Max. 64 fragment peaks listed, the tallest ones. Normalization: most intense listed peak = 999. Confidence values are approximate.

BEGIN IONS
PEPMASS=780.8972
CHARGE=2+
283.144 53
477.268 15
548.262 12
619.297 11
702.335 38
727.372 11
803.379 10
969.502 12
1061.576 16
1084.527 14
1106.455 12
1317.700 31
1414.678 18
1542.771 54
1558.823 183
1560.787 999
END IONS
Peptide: NELRVDLEDTTGAK, very likely
Modified residues: none
Intensity explained: 74%
Backbone bonds with an ion: 5 of 13
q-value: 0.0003
Organism: Nematostella vectensis
Residues the ladder does not order: N1-E2, L3-D6, L7-E8, T10-A13
Identified fragments: 477.268 = y5+, 727.372 = b6+, 969.502 = b8+, 1084.527 = b9+, 1317.700 = y12+, 1414.678 = b13+, 1560.787 = parent+

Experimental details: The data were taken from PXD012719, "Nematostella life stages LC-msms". The sample is from Nematostella vectensis. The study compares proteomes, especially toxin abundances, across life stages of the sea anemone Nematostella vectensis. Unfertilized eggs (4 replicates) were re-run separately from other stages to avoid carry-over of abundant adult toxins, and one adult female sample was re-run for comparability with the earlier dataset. Proteins were digested with trypsin. The mass spectrometer was Q Exactive. Peaks come from MaxQuant's processed lists, in which most multiply charged fragments are given as 1+.